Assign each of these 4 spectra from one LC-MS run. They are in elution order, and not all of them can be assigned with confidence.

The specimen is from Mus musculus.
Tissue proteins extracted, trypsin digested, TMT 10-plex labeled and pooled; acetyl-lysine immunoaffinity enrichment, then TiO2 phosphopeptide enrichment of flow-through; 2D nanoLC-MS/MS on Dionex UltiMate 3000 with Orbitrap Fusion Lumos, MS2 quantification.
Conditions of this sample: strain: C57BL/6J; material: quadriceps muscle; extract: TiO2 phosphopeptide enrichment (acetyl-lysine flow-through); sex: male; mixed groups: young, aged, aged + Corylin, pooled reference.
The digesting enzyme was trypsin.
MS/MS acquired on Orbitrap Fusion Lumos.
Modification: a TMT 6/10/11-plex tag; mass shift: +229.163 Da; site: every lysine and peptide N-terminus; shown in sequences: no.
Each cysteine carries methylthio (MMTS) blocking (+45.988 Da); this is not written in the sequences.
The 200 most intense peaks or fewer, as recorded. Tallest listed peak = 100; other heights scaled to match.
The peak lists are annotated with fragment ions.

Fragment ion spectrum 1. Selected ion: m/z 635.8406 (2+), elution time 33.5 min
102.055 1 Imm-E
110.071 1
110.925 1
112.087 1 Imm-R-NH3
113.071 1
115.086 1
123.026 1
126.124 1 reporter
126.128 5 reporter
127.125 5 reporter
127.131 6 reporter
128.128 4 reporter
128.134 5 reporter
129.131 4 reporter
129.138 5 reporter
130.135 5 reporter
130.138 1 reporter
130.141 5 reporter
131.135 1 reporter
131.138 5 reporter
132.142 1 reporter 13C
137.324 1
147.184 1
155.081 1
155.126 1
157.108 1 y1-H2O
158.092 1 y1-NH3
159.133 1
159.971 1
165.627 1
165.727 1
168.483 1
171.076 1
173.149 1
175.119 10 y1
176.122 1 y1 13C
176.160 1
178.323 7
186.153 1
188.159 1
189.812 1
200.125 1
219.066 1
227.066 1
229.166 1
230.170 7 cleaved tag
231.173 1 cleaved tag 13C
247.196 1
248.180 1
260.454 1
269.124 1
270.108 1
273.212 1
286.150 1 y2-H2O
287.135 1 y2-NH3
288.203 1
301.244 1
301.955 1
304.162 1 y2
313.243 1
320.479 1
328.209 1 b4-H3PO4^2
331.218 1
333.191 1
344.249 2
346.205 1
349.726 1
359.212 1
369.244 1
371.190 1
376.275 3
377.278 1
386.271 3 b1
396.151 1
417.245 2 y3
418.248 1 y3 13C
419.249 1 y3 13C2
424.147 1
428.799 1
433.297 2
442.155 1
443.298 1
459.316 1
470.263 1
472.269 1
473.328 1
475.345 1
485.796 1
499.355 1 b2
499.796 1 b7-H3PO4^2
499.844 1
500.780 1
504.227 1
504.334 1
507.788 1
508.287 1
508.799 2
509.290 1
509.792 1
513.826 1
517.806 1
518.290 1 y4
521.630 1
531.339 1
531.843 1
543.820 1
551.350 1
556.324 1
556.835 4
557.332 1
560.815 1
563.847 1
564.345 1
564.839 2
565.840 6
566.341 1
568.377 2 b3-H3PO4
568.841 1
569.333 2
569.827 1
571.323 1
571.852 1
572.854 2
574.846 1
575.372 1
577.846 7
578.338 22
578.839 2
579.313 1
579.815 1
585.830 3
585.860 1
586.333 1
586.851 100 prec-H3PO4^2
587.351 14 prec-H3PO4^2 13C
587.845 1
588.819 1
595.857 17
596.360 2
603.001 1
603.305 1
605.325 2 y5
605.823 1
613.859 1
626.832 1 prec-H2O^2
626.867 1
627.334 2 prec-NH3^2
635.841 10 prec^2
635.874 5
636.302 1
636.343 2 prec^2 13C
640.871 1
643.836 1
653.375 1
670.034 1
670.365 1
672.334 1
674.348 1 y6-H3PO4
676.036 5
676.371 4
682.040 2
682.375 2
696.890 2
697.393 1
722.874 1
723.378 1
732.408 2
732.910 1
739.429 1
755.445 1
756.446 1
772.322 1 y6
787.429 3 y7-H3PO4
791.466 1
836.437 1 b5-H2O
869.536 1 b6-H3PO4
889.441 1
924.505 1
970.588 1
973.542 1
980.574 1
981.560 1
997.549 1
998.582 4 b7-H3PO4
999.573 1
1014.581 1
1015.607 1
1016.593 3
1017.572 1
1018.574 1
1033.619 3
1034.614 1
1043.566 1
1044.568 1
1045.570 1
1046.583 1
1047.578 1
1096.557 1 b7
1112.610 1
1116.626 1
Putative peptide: RLS[Phospho]STLER (highly likely)

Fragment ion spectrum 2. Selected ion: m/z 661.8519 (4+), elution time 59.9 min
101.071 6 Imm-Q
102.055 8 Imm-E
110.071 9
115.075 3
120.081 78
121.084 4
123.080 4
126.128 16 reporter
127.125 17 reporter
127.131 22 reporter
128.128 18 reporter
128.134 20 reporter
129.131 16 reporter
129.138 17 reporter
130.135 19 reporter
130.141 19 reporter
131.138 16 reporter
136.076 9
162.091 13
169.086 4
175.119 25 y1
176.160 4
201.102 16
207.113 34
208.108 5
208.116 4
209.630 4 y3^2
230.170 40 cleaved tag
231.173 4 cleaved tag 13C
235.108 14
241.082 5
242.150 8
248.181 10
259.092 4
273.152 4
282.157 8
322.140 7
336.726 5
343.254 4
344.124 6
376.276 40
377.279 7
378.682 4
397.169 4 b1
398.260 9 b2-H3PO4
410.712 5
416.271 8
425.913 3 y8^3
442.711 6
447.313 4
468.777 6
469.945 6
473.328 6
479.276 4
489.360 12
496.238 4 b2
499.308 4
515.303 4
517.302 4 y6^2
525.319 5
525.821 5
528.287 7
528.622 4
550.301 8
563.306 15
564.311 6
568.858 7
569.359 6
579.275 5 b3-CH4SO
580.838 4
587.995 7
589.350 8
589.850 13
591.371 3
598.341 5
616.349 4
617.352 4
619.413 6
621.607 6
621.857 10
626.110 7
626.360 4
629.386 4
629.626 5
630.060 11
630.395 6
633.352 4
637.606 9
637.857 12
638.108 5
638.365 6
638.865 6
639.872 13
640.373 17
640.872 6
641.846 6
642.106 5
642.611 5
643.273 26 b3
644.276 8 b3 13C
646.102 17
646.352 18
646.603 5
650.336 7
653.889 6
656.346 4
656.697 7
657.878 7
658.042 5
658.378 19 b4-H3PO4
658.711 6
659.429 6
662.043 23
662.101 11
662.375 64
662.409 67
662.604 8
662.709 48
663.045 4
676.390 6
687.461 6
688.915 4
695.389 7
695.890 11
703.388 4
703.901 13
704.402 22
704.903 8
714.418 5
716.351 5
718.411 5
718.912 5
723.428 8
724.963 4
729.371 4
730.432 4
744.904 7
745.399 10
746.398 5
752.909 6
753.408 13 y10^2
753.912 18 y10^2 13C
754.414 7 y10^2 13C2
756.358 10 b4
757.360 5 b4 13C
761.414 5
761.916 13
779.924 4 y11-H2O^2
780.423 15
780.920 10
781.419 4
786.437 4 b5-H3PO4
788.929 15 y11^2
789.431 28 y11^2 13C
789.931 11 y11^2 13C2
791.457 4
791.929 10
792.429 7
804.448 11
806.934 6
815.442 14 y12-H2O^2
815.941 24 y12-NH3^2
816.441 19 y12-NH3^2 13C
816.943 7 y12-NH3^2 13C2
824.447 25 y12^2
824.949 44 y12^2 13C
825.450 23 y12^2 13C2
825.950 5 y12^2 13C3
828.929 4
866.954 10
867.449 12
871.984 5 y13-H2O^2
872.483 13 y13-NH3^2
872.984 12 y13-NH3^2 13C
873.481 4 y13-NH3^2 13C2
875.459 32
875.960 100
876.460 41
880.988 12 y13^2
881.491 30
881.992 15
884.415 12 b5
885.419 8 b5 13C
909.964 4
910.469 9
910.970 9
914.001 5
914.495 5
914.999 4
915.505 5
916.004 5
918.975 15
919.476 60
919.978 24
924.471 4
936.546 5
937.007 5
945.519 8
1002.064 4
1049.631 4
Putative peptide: S[Phospho]VM[Oxidation]LQIAATELEKEESRR (highly likely)

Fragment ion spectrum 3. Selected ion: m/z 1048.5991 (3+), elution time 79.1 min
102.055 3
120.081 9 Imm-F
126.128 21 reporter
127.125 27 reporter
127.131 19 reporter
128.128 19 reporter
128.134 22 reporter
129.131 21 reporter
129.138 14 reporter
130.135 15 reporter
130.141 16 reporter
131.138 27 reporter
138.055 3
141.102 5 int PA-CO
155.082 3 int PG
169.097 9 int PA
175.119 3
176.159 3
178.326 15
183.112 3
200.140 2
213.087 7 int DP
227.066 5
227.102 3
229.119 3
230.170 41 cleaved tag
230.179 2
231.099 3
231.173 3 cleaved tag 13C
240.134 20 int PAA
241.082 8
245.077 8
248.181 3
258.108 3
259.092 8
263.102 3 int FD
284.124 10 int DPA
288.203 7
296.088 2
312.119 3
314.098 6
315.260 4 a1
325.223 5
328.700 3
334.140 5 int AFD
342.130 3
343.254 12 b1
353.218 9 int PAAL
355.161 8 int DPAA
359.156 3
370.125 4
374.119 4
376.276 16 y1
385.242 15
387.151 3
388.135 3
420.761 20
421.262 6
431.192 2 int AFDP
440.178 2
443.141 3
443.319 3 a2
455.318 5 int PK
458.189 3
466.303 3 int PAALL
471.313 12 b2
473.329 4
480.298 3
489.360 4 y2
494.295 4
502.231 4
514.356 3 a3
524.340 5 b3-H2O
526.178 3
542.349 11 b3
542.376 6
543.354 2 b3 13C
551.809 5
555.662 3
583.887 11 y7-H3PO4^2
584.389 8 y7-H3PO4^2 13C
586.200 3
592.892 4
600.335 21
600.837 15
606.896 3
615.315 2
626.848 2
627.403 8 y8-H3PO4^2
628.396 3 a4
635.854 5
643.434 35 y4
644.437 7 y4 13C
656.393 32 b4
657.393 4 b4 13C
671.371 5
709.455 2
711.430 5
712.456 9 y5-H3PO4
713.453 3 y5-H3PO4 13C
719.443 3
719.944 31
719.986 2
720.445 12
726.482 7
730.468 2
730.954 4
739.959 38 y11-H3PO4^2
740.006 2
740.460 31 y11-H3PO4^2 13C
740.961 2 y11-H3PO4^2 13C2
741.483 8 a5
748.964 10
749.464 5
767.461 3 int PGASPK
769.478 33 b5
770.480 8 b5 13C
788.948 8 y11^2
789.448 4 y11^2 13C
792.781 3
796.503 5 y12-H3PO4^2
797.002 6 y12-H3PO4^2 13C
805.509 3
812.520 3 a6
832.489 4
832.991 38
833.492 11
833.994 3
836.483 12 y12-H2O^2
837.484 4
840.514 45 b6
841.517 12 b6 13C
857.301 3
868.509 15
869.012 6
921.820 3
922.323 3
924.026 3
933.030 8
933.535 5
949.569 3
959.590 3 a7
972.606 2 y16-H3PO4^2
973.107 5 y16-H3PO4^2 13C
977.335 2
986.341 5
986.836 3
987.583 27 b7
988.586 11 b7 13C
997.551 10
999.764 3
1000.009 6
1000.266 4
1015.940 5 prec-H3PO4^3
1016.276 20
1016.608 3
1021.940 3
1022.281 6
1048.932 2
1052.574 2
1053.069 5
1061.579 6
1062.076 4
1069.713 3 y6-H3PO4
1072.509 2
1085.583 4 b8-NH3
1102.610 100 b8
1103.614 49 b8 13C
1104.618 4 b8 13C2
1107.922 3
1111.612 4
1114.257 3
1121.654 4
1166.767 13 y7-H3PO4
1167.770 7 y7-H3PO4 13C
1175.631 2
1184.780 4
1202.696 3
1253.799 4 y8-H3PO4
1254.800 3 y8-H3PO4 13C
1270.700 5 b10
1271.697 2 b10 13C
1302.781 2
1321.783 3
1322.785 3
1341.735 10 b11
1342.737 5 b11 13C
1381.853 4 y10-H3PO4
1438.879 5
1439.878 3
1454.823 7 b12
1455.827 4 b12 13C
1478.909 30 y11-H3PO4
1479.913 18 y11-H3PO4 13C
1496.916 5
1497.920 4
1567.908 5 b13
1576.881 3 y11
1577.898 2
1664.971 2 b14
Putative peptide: LQANLAFDPAALLPGASPKS[Phospho]PGLK (almost certain)

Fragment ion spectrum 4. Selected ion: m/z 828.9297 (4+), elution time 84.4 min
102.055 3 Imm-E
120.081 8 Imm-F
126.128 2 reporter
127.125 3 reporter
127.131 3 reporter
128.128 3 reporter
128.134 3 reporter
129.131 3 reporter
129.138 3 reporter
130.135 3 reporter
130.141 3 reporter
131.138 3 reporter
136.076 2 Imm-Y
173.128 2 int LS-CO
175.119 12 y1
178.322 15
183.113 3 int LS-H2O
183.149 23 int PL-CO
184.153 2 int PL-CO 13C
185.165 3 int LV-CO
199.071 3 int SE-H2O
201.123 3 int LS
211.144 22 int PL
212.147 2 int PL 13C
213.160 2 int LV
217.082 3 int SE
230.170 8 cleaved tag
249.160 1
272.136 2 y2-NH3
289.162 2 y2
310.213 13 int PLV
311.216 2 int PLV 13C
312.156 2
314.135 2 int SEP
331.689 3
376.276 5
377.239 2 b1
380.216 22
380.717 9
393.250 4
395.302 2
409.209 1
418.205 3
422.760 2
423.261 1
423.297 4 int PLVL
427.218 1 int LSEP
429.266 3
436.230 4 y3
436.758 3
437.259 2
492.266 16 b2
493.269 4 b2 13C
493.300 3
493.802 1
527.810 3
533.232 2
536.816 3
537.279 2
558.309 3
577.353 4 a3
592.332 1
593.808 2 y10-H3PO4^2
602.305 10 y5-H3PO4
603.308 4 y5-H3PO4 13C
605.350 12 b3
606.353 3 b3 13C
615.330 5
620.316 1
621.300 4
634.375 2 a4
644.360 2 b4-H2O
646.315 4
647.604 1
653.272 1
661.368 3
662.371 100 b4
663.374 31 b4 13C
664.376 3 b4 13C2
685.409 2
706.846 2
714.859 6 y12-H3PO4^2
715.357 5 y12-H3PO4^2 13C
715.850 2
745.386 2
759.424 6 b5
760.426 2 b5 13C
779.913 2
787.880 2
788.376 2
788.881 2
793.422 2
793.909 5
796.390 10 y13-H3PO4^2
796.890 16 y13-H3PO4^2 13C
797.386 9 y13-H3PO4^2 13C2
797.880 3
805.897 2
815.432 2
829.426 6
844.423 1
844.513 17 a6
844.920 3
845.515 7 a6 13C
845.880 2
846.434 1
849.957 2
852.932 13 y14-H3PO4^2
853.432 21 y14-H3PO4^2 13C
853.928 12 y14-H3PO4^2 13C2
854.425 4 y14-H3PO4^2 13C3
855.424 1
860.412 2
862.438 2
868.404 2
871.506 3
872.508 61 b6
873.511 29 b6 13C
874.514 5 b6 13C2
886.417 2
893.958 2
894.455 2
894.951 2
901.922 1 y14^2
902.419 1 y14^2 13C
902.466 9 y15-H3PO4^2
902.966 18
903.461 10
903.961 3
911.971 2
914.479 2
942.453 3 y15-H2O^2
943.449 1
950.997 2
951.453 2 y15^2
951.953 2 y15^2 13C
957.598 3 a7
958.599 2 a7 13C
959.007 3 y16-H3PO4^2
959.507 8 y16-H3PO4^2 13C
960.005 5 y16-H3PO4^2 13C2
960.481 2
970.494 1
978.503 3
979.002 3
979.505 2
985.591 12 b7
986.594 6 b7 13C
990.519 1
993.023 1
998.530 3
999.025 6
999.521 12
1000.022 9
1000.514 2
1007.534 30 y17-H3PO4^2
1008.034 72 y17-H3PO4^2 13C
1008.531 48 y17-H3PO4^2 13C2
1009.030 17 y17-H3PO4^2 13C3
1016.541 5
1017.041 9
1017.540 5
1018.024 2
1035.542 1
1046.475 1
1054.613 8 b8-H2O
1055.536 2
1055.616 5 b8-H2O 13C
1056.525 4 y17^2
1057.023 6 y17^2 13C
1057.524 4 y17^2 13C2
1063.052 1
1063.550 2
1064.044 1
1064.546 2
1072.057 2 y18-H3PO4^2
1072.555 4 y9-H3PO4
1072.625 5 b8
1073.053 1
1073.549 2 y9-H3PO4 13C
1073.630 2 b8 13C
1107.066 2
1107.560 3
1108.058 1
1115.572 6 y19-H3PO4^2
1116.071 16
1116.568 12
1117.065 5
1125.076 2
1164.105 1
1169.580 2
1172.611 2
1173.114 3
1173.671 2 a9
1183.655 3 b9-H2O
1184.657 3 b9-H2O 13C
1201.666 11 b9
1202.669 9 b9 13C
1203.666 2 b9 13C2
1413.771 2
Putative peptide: FDLGPLLSEPLVLYNQNLSNRPS[Phospho]FNR (more likely than not); else FDLGPLLSEPLVLYNQNLS[Phospho]NRPSFNR (less likely)
Same sequence; the site is what is uncertain.